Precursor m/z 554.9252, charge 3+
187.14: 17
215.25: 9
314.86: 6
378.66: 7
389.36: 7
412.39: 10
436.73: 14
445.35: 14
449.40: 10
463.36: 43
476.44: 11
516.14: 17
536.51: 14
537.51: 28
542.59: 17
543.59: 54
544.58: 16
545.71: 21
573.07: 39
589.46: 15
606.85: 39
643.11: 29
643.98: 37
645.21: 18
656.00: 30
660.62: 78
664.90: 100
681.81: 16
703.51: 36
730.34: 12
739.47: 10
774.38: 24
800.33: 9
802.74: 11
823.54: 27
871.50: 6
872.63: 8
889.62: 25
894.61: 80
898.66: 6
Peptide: ANEDESQWNSLLEK
Certainty: 0.90
Next best: nothing close
Formula: C70H107N19O28 | Bond coverage: 5 of 13 | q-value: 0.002 | Protein's organism: Staphylococcus aureus | Precursor neutral mass: 1661.754 Da
Fragment annotation:
187.14: 17 (?)
215.25: 9 (?)
314.86: 6 (?)
378.66: 7 (b7-H2O++)
389.36: 7 (y3)
412.39: 10 (?)
436.73: 14 (?)
445.35: 14 (y7++)
449.40: 10 (?)
463.36: 43 (?)
476.44: 11 (?)
516.14: 17 (?)
536.51: 14 (?)
537.51: 28 (?)
542.59: 17 (?)
543.59: 54 (?)
544.58: 16 (?)
545.71: 21 (?)
573.07: 39 (?)
589.46: 15 (y5)
606.85: 39 (?)
643.11: 29 (?)
643.98: 37 (?)
645.21: 18 (?)
656.00: 30 (?)
660.62: 78 (?)
664.90: 100 (?)
681.81: 16 (?)
703.51: 36 (y6)
730.34: 12 (?)
739.47: 10 (y12++)
774.38: 24 (b7)
800.33: 9 (?)
802.74: 11 (?)
823.54: 27 (?)
871.50: 6 (y7-H2O)
872.63: 8 (y7-NH3)
889.62: 25 (y7)
894.61: 80 (?)
898.66: 6 (?)

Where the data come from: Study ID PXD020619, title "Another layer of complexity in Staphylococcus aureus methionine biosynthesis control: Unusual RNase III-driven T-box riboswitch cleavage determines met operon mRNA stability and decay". Material from Staphylococcus aureus subsp. aureus str. Newman was analysed. The sample: strain: Newman; material: cells; medium: chemically defined medium without methionine; treatment: methionine addition after methionine deprivation; dose: 10 mM methionine. The digest was prepared with trypsin. Fragments were measured at unit resolution, so match them within 0.5 m/z.